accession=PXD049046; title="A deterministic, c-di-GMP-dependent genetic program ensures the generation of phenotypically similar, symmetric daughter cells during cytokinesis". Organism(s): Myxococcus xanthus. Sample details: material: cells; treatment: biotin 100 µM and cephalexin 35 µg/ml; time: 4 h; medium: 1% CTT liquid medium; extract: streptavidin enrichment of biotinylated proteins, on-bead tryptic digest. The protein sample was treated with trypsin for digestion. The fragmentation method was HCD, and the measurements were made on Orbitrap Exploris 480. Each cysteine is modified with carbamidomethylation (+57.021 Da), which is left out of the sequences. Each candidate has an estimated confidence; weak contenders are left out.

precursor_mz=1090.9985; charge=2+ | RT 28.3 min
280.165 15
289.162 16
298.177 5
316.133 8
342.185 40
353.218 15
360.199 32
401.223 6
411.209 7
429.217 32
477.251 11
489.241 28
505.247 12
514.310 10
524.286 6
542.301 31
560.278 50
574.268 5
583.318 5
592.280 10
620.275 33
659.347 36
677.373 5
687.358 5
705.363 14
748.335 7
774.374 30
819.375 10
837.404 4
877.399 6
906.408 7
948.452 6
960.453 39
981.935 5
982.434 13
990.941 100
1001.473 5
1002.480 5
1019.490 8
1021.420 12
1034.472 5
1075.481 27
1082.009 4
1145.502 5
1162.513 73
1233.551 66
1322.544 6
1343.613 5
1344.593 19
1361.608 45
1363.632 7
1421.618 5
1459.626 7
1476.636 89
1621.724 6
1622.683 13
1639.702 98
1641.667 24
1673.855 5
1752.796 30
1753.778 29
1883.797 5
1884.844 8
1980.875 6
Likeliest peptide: LSPMLYDQASDWDVAEANR
Confidence: 99%
Formula: C94H141N25O33S
Theoretical neutral mass: 2179.9844 Da
Mass error: -0.9 ppm
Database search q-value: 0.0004
Taxon: Myxococcus xanthus
Measured neutral mass: 2179.982 Da
Stretches of unproven order: L1-S2, N18-R19
Fragment ions: 289.162 y(2), 360.199 y(3), 489.241 y(4), 560.278 y(5), 659.347 y(6), 774.374 y(7), 960.453 y(8), 1075.481 y(9), 1162.513 y(10), 1233.551 y(11), 1361.608 y(12), 1476.636 y(13), 1639.702 y(14), 1752.796 y(15), 1980.875 y(17), 990.941 y(17)^2, 298.177 b(3), 429.217 b(4), 542.301 b(5), 705.363 b(6), 948.452 b(8), 1019.490 b(9), 1621.724 b(14), 1344.593 y(12)-NH3, 1622.683 y(14)-NH3, 981.935 y(17)-H2O^2, 982.434 y(17)-NH3^2, 280.165 b(3)-H2O, 411.209 b(4)-H2O, 524.286 b(5)-H2O, 687.358 b(6)-H2O, 1001.473 b(9)-H2O, 401.223 a(4), 677.373 a(6), 316.133 internal SPM, 342.185 internal PML, 505.247 internal PMLY, 620.275 internal PMLYD, 748.335 internal PMLYDQ, 1002.480 b(9)-H2O 13C